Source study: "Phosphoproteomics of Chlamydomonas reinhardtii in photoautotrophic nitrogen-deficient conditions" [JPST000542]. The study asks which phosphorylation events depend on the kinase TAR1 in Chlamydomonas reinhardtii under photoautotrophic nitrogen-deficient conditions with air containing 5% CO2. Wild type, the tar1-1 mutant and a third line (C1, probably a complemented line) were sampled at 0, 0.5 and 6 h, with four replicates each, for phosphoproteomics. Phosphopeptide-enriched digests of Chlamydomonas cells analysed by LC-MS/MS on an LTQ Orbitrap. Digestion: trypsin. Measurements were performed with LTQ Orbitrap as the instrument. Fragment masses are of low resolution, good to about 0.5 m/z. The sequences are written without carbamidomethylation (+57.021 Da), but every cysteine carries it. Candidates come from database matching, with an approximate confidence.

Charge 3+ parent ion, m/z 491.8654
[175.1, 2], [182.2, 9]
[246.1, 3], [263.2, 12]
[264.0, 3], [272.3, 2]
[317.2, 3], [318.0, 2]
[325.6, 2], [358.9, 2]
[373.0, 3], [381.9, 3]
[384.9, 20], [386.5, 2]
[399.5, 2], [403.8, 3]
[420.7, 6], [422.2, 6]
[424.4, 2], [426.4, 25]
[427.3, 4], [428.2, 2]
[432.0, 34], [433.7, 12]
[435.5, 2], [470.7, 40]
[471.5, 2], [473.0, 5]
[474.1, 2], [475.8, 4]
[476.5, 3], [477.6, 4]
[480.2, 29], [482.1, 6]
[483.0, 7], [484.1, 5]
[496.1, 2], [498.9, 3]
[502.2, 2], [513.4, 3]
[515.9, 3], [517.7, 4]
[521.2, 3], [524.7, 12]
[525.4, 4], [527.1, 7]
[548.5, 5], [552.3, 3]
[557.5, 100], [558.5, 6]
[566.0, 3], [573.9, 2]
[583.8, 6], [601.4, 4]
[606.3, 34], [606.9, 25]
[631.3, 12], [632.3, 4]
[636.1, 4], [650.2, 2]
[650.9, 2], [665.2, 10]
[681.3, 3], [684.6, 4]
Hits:
- DM[Oxidation]YS[Phospho]IHGEQAAR | 99%
Formula: C57H89N18O24PS | Mass error: -0.8 ppm | Share of listed intensity explained: 42% | Measured neutral mass: 1472.574 Da
Labelled peaks:
557.5 → y10-H3PO4^2
606.3 → y10^2
426.4 → b3
384.9 → y7^2
631.3 → y6
524.7 → y9^2
263.2 → b2
632.3 → y6 M+1
601.4 → b11-H3PO4^2
566.0 → b10-H3PO4^2
317.2 → y3
175.1 → y1